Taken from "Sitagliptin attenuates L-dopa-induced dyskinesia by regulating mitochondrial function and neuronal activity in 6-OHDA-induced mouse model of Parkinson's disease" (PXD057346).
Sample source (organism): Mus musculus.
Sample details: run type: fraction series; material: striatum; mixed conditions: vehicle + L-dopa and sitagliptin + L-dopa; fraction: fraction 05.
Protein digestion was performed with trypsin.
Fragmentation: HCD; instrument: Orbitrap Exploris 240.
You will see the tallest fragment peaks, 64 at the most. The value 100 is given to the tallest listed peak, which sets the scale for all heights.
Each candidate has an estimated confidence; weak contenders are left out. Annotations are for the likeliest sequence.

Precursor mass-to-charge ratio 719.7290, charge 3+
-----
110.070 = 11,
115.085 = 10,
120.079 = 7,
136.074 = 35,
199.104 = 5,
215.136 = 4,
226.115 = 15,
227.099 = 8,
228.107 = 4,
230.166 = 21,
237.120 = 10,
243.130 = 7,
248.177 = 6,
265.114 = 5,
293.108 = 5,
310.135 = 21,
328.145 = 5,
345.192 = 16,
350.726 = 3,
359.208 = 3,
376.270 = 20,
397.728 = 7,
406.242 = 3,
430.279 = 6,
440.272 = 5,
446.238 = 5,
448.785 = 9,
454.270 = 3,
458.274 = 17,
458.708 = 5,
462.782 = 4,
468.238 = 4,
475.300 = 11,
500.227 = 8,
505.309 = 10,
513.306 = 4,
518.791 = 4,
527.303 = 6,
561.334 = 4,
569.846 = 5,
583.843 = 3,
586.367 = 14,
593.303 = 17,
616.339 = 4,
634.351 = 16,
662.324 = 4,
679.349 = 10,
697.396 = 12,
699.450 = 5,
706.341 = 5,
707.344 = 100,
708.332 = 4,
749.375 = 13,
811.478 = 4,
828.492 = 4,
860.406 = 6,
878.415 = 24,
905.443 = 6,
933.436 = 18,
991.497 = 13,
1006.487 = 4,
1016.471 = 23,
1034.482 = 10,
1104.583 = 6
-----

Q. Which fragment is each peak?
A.
y1	376.270
y2	505.309
y3	634.351
y4	749.375
y5	878.415
y6	991.497
y7	1104.583
b3	586.367
b5	811.478
b5^2	406.242
b6^2	462.782
b7^2	527.303
b8^2	583.843
y3-H2O	616.339
y5-H2O	860.406
b5-NH3^2	397.728
b6-NH3^2	454.270
b7-NH3^2	518.791
internal PQLE	468.238
whole tag	230.166

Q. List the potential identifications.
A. DIK[TMT6plex]PQLELIEDEEK[TMT6plex]
ID confidence: 99%

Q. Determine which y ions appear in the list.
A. y1, y2, y3, y4, y5, y6 and y7.

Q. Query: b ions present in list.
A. b3, b5, b6, b7 and b8.

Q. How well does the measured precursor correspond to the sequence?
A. Referenced to the computed m/z of 719.7400, the error is -15.3 ppm.